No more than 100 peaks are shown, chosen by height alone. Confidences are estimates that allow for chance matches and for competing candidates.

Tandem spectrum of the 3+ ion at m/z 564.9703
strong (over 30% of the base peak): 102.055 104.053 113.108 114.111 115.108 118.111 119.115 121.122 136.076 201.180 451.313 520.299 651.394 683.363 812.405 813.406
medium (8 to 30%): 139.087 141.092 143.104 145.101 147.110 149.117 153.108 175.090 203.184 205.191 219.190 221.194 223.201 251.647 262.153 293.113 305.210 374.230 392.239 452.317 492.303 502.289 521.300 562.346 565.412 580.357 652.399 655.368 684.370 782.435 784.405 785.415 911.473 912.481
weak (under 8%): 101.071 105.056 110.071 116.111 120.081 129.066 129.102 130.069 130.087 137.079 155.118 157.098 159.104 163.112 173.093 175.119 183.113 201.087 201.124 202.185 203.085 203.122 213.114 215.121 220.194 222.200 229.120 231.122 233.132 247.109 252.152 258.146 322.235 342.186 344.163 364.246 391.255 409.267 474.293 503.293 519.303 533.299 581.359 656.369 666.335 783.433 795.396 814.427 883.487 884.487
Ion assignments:
451.31: y1 +K[+304.2054]
580.36: y2 +E
651.39: y3 +A
782.44: y4 +M
392.24: b1 +[+304.2054]-S
520.30: b2 +Q
683.36: b3 +Y
812.41: b4 +E
911.47: b5 +V
562.35: y2-H2O
502.29: b2-H2O
666.34: b3-NH3
364.25: a1
492.30: a2
655.37: a3
784.41: a4
173.09: internal-AE-CO
175.09: internal-MA-CO
201.09: internal-AE
203.09: internal-MA
293.11: internal-YE
101.07: Q immonium
102.06: E immonium
104.05: M immonium
136.08: Y immonium
305.21: intact tag
113.11: tag reporter
114.11: tag reporter
115.11: tag reporter
116.11: tag reporter
118.11: tag reporter
119.12: tag reporter
121.12: tag reporter
105.06: M immonium isotope
137.08: Y immonium isotope
452.32: y1 isotope
503.29: b2-H2O isotope
521.30: b2 isotope
581.36: y2 isotope
652.40: y3 isotope
656.37: a3 isotope
684.37: b3 isotope
783.43: y4 isotope
785.42: a4 isotope
813.41: b4 isotope
912.48: b5 isotope
Rank 1: [+304.2054]-SQYEVMAEK[+304.2054] (confidence 99%)
Modifications: an iTRAQ 8-plex tag on the N-terminus and an iTRAQ 8-plex tag on K9
Calculated mass: 1691.9014 Da
Precursor mass error: -7.3 ppm
Matched intensity: 73%
Backbone bonds with an ion: 8 of 8
Organism: Capra hircus
Observed mass: 1691.889 Da
Order taken from the database: none

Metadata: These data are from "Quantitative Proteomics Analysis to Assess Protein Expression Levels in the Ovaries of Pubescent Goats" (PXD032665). The specimen is from Capra hircus. Sample conditions: strain: Anhui white goat; material: ovary; itraq mix: prepubertal and pubertal ovaries. Enzyme used for proteolysis: trypsin. Data were collected on Q Exactive HF.